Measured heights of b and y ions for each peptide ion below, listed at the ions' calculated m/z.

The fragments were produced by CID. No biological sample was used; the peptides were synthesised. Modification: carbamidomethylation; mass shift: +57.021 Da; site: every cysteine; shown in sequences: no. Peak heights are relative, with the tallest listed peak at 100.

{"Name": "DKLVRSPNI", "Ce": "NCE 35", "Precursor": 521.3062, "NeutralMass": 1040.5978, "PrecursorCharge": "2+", "mz_array": [244.129, 246.145, 343.198, 357.213, 398.737, 430.230, 455.759, 456.282, 463.793, 586.331, 612.383, 685.399, 699.415, 796.468, 798.483, 910.510], "intensity_array": [17, 2, 7, 21, 3, 8, 29, 33, 52, 34, 15, 91, 8, 1, 100, 2], "annotation": ["b2", "y2", "y3", "b3", "b7^2", "y4", "b8^2", "b4", "y8^2", "y5", "b5", "y6", "b6", "b7", "y7", "b8"]}

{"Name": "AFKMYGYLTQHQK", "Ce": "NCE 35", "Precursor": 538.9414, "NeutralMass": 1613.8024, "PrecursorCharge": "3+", "mz_array": [219.113, 239.628, 275.171, 321.172, 347.208, 377.714, 412.230, 431.202, 459.246, 478.248, 487.756, 569.288, 602.297, 634.808, 641.337, 670.826, 698.856, 734.856, 754.421, 772.390, 861.396, 974.505], "intensity_array": [8, 2, 8, 8, 3, 11, 11, 3, 5, 8, 9, 15, 2, 52, 54, 19, 100, 12, 12, 8, 22, 7], "annotation": ["b2", "b4^2", "y2", "y5^2", "b3", "y6^2", "y3", "b7^2", "y7^2", "b4", "y8^2", "y9^2", "b10^2", "y10^2", "y5", "b11^2", "y11^2", "b12^2", "y6", "y12^2", "b7", "y8"]}

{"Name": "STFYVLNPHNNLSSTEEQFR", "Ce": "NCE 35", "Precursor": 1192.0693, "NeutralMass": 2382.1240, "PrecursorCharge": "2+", "mz_array": [450.246, 499.219, 579.289, 598.287, 708.331, 711.371, 731.339, 779.866, 809.379, 825.414, 836.887, 838.407, 893.429, 896.411, 922.467, 942.964, 967.450, 983.443, 1024.495, 1031.479, 1059.526, 1096.527, 1098.029, 1148.553, 1173.569, 1210.570, 1287.612, 1324.613, 1400.696, 1461.672, 1487.728, 1558.724, 1574.760, 1672.767, 1675.807, 1785.851, 1804.850, 1884.920, 1933.893], "intensity_array": [5, 3, 9, 4, 5, 4, 10, 13, 11, 4, 5, 1, 7, 12, 2, 8, 1, 26, 11, 1, 6, 9, 9, 4, 13, 14, 3, 22, 10, 9, 3, 100, 1, 24, 2, 8, 3, 2, 2], "annotation": ["y3", "b4", "y4", "b5", "y5", "b6", "y12^2", "y13^2", "y6", "b7", "y14^2", "b15^2", "y15^2", "y7", "b8", "y16^2", "b17^2", "y8", "y17^2", "b18^2", "b9", "y9", "y18^2", "y19^2", "b10", "y10", "b11", "y11", "b12", "y12", "b13", "y13", "b14", "y14", "b15", "y15", "b16", "y16", "b17"]}

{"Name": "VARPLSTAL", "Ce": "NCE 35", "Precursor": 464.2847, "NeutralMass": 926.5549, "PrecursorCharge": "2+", "mz_array": [132.102, 171.113, 203.139, 212.637, 304.187, 327.214, 363.219, 391.219, 398.737, 424.267, 537.351, 601.356, 624.383, 725.430, 757.457, 796.468], "intensity_array": [1, 2, 10, 1, 4, 15, 8, 5, 100, 1, 9, 13, 10, 23, 4, 41], "annotation": ["y1", "b2", "y2", "b4^2", "y3", "b3", "b7^2", "y4", "b8^2", "b4", "b5", "y6", "b6", "b7", "y7", "b8"]}

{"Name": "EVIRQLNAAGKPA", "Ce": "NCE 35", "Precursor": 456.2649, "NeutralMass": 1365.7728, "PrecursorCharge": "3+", "mz_array": [158.105, 187.108, 222.134, 229.118, 257.653, 313.685, 315.203, 342.202, 370.227, 371.216, 372.224, 427.248, 435.246, 443.261, 462.767, 498.303, 513.296, 514.298, 526.796, 569.838, 590.844, 619.372, 626.362, 628.341, 639.370, 739.446], "intensity_array": [2, 9, 5, 6, 13, 2, 33, 4, 8, 8, 100, 14, 12, 67, 3, 10, 29, 60, 1, 42, 2, 2, 8, 52, 1, 4], "annotation": ["y3^2", "y2", "y5^2", "b2", "y6^2", "b5^2", "y3", "b3", "b6^2", "y8^2", "y4", "b7^2", "y9^2", "y5", "b8^2", "b4", "y10^2", "y6", "b10^2", "y11^2", "b11^2", "y12^2", "b5", "y7", "b12^2", "b6"]}

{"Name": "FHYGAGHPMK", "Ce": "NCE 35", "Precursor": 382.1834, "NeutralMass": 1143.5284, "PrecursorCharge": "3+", "mz_array": [147.113, 188.107, 256.636, 278.153, 285.135, 320.665, 349.176, 375.206, 385.672, 430.708, 434.198, 448.198, 499.237, 505.219, 512.265, 569.286, 576.257, 633.278, 640.324, 697.345, 770.337], "intensity_array": [6, 3, 3, 2, 71, 4, 22, 67, 1, 100, 9, 8, 24, 1, 2, 4, 2, 8, 4, 7, 3], "annotation": ["y1", "y3^2", "y4^2", "y2", "b2", "y6^2", "y7^2", "y3", "b7^2", "y8^2", "b8^2", "b3", "y9^2", "b4", "y4", "y5", "b5", "b6", "y6", "y7", "b7"]}

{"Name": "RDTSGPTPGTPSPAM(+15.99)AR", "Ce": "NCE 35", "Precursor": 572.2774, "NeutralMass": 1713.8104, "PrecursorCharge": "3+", "mz_array": [281.144, 324.660, 358.172, 373.183, 393.191, 406.698, 423.711, 435.209, 460.215, 464.229, 485.733, 500.748, 517.237, 534.259, 551.271, 561.281, 614.289, 626.302, 628.309, 648.313, 661.820, 671.825, 715.337, 735.338, 745.366, 770.857, 779.862, 846.414, 869.411, 903.435, 970.459, 1000.488], "intensity_array": [5, 1, 7, 41, 1, 4, 6, 4, 4, 2, 100, 57, 5, 5, 22, 18, 2, 2, 2, 17, 2, 4, 90, 5, 65, 2, 2, 1, 4, 4, 18, 1], "annotation": ["y5^2", "y6^2", "b7^2", "b3", "y3", "b8^2", "y8^2", "b9^2", "b4", "y4", "b10^2", "y10^2", "b5", "b11^2", "y11^2", "y5", "b6", "b13^2", "y13^2", "y6", "b14^2", "y14^2", "b7", "b15^2", "y7", "b16^2", "y16^2", "y8", "b9", "y9", "b10", "y10"]}

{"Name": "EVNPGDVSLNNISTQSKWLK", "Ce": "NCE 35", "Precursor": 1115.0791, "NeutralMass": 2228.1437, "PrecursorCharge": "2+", "mz_array": [343.161, 440.214, 446.276, 497.235, 574.371, 602.838, 612.262, 659.859, 661.403, 711.331, 716.401, 759.917, 789.462, 798.363, 809.452, 890.509, 895.476, 911.447, 944.002, 977.541, 985.484, 1001.024, 1025.490, 1042.026, 1050.558, 1090.625, 1139.533, 1204.668, 1252.617, 1318.711, 1431.795, 1518.828, 1568.755, 1617.896, 1732.923, 1783.882, 1789.944, 1886.997, 1969.961], "intensity_array": [4, 1, 8, 4, 4, 1, 3, 3, 6, 5, 2, 2, 5, 2, 24, 9, 4, 5, 100, 32, 6, 23, 4, 7, 29, 10, 2, 11, 5, 15, 11, 28, 1, 16, 2, 2, 2, 1, 2], "annotation": ["b3", "b4", "y3", "b5", "y4", "y10^2", "b6", "y11^2", "y5", "b7", "y12^2", "y13^2", "y6", "b8", "y14^2", "y7", "y16^2", "b9", "y17^2", "y8", "b18^2", "y18^2", "b10", "b19^2", "y19^2", "y9", "b11", "y10", "b12", "y11", "y12", "y13", "b15", "y14", "y15", "b17", "y16", "y17", "b18"]}

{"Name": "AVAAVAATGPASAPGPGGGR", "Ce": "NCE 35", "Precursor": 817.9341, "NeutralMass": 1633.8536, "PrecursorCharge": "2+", "mz_array": [313.187, 412.255, 443.236, 483.293, 500.258, 554.330, 597.310, 655.377, 668.347, 697.363, 712.399, 732.881, 755.379, 809.452, 880.489, 923.469, 967.521, 980.491, 1038.558, 1081.538, 1135.611, 1152.576, 1192.632, 1223.613, 1322.681], "intensity_array": [3, 4, 3, 6, 2, 8, 100, 17, 26, 1, 14, 1, 13, 29, 8, 59, 15, 57, 36, 21, 2, 13, 2, 10, 1], "annotation": ["b4", "b5", "y5", "b6", "y6", "b7", "y7", "b8", "y8", "y17^2", "b9", "y18^2", "y9", "b10", "b11", "y11", "b12", "y12", "b13", "y13", "b14", "y14", "b15", "y15", "y16"]}

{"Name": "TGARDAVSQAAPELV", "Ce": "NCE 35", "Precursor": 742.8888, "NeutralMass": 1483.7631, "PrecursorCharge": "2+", "mz_array": [457.266, 501.242, 514.760, 528.303, 563.286, 572.279, 599.340, 627.807, 628.336, 663.854, 671.347, 684.349, 692.365, 727.398, 758.379, 814.430, 886.438, 957.475, 1028.512, 1254.607, 1255.664], "intensity_array": [53, 2, 2, 12, 1, 2, 4, 8, 6, 1, 16, 30, 1, 4, 2, 10, 7, 17, 100, 3, 2], "annotation": ["y4", "b5", "b11^2", "y5", "b12^2", "b6", "y6", "b13^2", "y12^2", "y13^2", "b7", "b14^2", "y14^2", "y7", "b8", "y8", "b9", "b10", "b11", "b13", "y12"]}